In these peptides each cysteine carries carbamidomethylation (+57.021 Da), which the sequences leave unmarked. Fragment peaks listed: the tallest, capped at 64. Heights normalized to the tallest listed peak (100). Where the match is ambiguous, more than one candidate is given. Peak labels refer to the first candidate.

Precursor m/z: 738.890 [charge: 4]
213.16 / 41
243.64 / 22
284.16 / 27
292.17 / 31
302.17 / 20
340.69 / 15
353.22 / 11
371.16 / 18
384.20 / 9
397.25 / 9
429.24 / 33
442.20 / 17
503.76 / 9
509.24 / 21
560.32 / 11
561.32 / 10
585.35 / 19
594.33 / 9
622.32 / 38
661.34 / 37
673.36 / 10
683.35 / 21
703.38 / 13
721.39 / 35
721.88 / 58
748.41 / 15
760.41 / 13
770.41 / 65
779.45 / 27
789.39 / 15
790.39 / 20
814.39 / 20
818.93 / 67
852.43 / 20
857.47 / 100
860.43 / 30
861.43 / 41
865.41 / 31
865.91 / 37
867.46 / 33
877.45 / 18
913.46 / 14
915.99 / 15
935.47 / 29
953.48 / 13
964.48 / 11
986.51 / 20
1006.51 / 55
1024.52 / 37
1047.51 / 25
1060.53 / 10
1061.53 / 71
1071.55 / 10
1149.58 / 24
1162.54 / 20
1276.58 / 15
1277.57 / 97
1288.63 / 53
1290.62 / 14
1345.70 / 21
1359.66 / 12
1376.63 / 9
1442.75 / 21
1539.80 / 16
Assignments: 213.16 is LV internal | 284.16 is PVS internal | 292.17 is PPP internal | 429.24 is y7++ | 503.76 is b9-H2O++ | 509.24 is b4 | 585.35 is PPPPPV internal | 594.33 is a5 | 622.32 is b5 | 661.34 is y5 | 673.36 is y11++ | 683.35 is PPPVYE internal | 703.38 is b6-H2O | 721.39 is b6 | 721.88 is y12++ | 760.41 is y6 | 770.41 is y13++ | 818.93 is y14++ | 852.43 is b7 | 857.47 is y7 | 867.46 is y15++ | 915.99 is y16++ | 935.47 is b8-H2O | 953.48 is b8 | 986.51 is y8 | 1006.51 is b9-H2O | 1024.52 is b9 | 1149.58 is y9 | 1345.70 is y11 | 1442.75 is y12 | 1539.80 is y13
Candidates:
* EELHLVMTAPPPPPPPVYEPVSYHVR picked at isotope +1: very strong, 99%
Explained intensity: 56% | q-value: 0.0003 | Protein match: Ezrin (EZR, F7BPT4) | Residues: 539-564 | Species: Equus caballus | Order not shown by the fragments: E1-H4, P16-V17, S22-R26

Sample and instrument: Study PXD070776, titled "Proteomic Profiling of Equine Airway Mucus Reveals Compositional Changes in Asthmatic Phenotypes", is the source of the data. The sample material stems from Equus caballus. Recorded for this sample: material: airway mucus from bronchoalveolar lavage fluid; extract: Alcian Blue precipitated mucus pellet, FASP tryptic digest. Cleavage enzyme: trypsin. Fragmentation: HCD; instrument: Q Exactive HF.